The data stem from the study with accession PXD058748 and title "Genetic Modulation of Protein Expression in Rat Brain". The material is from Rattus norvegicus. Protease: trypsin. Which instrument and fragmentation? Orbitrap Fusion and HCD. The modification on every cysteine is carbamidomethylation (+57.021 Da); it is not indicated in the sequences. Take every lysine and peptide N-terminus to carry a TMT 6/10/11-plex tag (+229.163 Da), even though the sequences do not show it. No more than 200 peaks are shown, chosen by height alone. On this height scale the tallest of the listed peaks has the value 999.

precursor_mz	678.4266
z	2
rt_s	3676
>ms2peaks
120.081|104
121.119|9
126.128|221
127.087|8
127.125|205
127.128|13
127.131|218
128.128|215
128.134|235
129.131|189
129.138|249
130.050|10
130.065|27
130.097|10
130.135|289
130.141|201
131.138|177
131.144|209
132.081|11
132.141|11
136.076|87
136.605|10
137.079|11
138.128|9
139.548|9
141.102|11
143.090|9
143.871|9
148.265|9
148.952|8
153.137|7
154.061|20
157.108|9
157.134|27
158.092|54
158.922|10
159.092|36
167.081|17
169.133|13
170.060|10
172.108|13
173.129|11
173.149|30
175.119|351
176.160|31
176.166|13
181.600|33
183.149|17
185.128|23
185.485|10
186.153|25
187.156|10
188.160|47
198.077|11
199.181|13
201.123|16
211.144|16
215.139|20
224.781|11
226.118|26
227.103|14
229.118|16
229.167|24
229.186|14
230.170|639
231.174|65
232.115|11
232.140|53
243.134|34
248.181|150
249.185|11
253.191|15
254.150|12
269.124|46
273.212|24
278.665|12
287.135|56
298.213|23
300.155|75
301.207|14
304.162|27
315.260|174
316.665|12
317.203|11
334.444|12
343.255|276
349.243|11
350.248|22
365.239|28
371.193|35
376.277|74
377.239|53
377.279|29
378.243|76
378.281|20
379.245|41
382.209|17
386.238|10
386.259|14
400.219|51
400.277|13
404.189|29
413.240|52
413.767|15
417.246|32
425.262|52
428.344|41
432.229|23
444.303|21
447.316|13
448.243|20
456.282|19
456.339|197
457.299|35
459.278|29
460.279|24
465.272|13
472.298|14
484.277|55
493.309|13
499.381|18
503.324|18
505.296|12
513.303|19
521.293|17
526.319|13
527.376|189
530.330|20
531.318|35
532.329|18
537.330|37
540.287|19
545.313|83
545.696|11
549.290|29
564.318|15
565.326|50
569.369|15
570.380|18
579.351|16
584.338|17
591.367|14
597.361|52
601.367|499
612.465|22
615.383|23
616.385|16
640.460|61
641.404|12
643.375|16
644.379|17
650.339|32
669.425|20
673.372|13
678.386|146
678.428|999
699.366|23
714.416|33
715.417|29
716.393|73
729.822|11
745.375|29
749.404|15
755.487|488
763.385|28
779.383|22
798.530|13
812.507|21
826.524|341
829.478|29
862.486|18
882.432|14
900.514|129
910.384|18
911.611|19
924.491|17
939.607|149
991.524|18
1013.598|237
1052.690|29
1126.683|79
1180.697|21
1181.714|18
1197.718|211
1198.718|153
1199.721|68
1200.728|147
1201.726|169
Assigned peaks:
* 126.128 = reporter ion
* 127.125 = reporter ion
* 127.128 = reporter ion
* 127.131 = reporter ion
* 128.128 = reporter ion
* 128.134 = reporter ion
* 129.131 = reporter ion
* 129.138 = reporter ion
* 130.135 = reporter ion
* 130.141 = reporter ion
* 131.138 = reporter ion
* 131.144 = reporter ion
* 132.141 = reporter ion 13C
* 157.108 = y1-H2O
* 157.134 = int(LA-CO)
* 158.092 = y1-NH3
* 175.119 = y1
* 185.128 = int(LA)
* 201.123 = int(LD-CO)
* 215.139 = int(LE-CO)
* 229.118 = int(LD)
* 230.170 = tag ion
* 231.174 = tag ion 13C
* 243.134 = int(LE)
* 287.135 = y2-NH3
* 298.213 = int(LAL)
* 300.155 = int(ALD)
* 304.162 = y2
* 315.260 = a1
* 343.255 = b1
* 371.193 = int(ALDA)
* 400.219 = y3-NH3
* 413.240 = int(LALD)
* 417.246 = y3
* 428.344 = a2
* 456.339 = b2
* 499.381 = a3
* 513.303 = y4-NH3
* 527.376 = b3
* 530.330 = y4
* 584.338 = y5-NH3
* 601.367 = y5
* 612.465 = a4
* 640.460 = b4
* 669.425 = prec-H2O++
* 678.428 = prec++
* 699.366 = y6-NH3
* 716.393 = y6
* 755.487 = b5
* 798.530 = a6
* 826.524 = b6
* 829.478 = y7
* 900.514 = y8
* 911.611 = a7
* 939.607 = b7
* 1013.598 = y9
* 1052.690 = b8
Suggested sequence: LLALDALLER
Posterior probability: 99%
Error: -0.0 ppm
Cleavages seen: 9 of 9
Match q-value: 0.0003
Neutral mass: 1354.839 Da